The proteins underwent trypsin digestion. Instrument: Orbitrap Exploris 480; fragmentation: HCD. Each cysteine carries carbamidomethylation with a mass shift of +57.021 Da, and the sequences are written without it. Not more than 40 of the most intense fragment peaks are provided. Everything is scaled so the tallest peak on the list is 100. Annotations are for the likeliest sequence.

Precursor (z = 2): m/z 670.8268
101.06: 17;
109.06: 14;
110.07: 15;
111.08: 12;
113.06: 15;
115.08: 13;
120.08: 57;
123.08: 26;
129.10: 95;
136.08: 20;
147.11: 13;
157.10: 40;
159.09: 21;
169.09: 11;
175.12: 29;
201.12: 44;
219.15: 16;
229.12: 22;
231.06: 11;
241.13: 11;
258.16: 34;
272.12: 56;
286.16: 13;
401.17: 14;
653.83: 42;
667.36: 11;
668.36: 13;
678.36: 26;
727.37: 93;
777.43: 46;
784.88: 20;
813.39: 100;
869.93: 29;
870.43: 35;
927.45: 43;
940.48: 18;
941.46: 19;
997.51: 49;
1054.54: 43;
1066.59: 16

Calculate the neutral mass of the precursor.
The m/z less the proton mass (1.00728), all multiplied by 2, is 1339.639 Da.

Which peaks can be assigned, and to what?
175.12 = y1; 678.36 = y5; 777.43 = y6; 940.48 = y7; 997.51 = y8; 231.06 = b2; 401.17 = b4; 120.08 = F immonium; 136.08 = Y immonium

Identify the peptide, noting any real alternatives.
* N(+0.98)DLGYVENFLR: 98%

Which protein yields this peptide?
Citrate synthase (C0Q91_22285, A0A2A2UCH6, Streptomyces albidoflavus), residues 190 to 200.